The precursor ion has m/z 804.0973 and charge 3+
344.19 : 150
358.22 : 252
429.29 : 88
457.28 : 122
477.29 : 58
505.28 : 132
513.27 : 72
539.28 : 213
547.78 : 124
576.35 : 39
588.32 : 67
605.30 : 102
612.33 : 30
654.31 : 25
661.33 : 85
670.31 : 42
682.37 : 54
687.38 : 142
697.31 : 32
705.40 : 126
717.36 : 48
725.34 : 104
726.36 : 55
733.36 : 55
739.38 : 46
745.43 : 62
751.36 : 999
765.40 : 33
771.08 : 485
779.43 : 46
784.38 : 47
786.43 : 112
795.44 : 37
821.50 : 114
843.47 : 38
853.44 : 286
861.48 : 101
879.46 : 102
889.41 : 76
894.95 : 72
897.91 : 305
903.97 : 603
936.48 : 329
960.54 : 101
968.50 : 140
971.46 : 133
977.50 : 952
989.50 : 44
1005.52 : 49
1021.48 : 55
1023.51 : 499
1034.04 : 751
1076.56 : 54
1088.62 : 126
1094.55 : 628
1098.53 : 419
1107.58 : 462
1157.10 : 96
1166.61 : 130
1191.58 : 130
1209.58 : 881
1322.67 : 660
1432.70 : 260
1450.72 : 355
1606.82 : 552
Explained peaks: y5 (539.28); y6 +D (654.31); y7 +P (751.36); y8 +K (879.46); y9 +G (936.48); y10 +S (1023.51); y11 +A (1094.55); y11++ (547.78); y12 +D (1209.58); y12++ (605.30); y13 +L (1322.67); y14 +Q (1450.72); y15 +K(fo) (1606.82); y16++ +V (853.44); y17++ +T (903.97); y18++ +F (977.50); y19++ +L (1034.04); y20++ +F (1107.58); b3 +VPF (344.19); b4 +L (457.28); b6 +FT (705.40); b9 +VK(fo)Q (1088.62); y7-H2O (733.36); y11-H2O (1076.56); y12-H2O (1191.58); y14-H2O (1432.70); y14-NH3++ (717.36); y17-H2O++ (894.95); y18-H2O++ (968.50); b6-H2O (687.38); internal PFLF (505.28); internal K(fo)QLD (513.27)
Possible sequences:
- VPFLFTVK(fo)QLDASGKPDSFTGK | fairly high, 90%
Modifications: formylation on K8; Formula: C112H172N26O33; Theoretical neutral mass: 2409.2580 Da; Error: +5.0 ppm; Explained intensity: 75%; Bond coverage: 16 of 21; From protein: Oxygen-evolving enhancer protein 1-1, chloroplastic (PSBO1, P23321); Protein's organism: Arabidopsis thaliana; Residues the ladder does not order: V1-P2, S18-K22

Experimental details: The biological material was derived from Arabidopsis thaliana. Experimental condition: strain: Col-0; time: 2.5 weeks growth; medium: soil, 16 hour photoperiod. The digest was prepared with trypsin. Measured on Q Exactive.